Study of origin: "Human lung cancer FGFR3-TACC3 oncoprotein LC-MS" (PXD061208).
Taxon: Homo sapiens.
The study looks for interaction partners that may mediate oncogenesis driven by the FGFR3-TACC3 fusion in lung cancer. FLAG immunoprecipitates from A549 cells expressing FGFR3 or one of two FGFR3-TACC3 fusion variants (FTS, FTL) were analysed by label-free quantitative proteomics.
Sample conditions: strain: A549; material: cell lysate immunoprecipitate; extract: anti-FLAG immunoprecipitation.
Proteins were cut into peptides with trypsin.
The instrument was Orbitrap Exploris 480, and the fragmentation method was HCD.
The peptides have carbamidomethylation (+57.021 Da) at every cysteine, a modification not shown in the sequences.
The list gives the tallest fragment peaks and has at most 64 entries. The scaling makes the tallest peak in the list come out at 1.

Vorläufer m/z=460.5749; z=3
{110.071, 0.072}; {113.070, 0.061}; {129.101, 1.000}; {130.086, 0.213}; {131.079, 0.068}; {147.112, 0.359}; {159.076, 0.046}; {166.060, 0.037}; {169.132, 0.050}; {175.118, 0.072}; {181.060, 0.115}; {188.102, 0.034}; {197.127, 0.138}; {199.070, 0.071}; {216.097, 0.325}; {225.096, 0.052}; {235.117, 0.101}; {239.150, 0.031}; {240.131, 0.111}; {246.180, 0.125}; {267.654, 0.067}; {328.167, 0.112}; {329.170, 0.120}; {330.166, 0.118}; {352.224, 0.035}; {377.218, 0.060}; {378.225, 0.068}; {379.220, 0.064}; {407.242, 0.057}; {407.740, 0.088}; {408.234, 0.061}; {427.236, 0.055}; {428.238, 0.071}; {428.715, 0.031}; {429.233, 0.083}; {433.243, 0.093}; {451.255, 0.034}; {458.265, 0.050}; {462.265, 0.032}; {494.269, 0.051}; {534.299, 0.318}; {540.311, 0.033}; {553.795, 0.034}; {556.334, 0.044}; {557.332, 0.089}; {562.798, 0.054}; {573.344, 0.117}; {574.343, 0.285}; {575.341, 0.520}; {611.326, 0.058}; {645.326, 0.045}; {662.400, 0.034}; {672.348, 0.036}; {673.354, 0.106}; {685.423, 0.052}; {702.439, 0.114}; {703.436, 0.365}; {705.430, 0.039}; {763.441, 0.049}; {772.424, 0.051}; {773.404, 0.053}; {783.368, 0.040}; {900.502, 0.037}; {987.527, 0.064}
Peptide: GTPHSHTKPYVR
Confidence in the match: very likely, 90%
Competing matches: nothing close
Modifications: none
Matched intensity: 14%
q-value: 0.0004
Source protein: Large ribosomal subunit protein eL18 (RPL18, Q07020)
Measured neutral mass: 1378.703 Da
Termini: one end was not made by the enzyme
Order not fixed by the main ion series: G1-T2, P9-V11
Fragment annotation: 534.30 = y_4; 175.12 = y_1; 110.07 = imm. H; 131.08 = a_2; 267.65 = y_4^2; 987.53 = y_8; 611.33 = y_10^2; 562.80 = y_9^2; 494.27 = y_8^2; 763.44 = y_6; 159.08 = b_2; 900.50 = y_7; 553.80 = y_9-H2O^2; 662.40 = y_5